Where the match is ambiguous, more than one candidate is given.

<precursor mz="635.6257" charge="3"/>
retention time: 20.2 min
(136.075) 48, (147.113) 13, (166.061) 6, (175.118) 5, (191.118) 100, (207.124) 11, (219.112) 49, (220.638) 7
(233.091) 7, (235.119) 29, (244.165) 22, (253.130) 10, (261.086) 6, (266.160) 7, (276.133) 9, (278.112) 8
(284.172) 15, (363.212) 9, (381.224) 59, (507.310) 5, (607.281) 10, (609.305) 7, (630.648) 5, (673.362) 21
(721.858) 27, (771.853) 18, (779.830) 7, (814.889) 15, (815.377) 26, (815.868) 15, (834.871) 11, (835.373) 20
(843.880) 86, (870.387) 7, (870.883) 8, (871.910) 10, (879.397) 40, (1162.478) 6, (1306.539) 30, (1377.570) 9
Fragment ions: 147.113 y1 +K | 284.172 y2 +H | 381.224 y3 +P | 191.118 y3++ | 771.853 y13++ | 815.377 y14++ +S | 843.880 y15++ +G | 879.397 y16++ +A | 219.112 b2 +FA | 276.133 b3 +G | 266.160 y2-H2O | 363.212 y3-H2O | 834.871 y15-H2O++ | 835.373 y15-NH3++ | 870.387 y16-H2O++ | 870.883 b16-H2O++ | 207.124 int(PH-CO) | 235.119 int(PH) | 136.075 imm(Y)
Sequences that fit:
* FAGSGNEENRNNAYPHK 0.90
Formula: C80H117N27O28
Share of listed intensity explained: 70%
Bonds covered: 7 of 16
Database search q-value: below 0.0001
Protein: NHL repeat-containing protein 2 (NHLRC2, Q8NBF2)
Location: 390-406
Neutral mass: 1903.855 Da
Residues the ladder does not order: G5-Y14

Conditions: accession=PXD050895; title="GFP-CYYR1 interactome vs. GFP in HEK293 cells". Organism: Homo sapiens. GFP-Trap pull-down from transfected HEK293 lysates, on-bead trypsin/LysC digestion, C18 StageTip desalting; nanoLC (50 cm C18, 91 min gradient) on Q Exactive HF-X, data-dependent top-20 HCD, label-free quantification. Digested with trypsin. MS/MS on Q Exactive HF-X, fragmentation by HCD.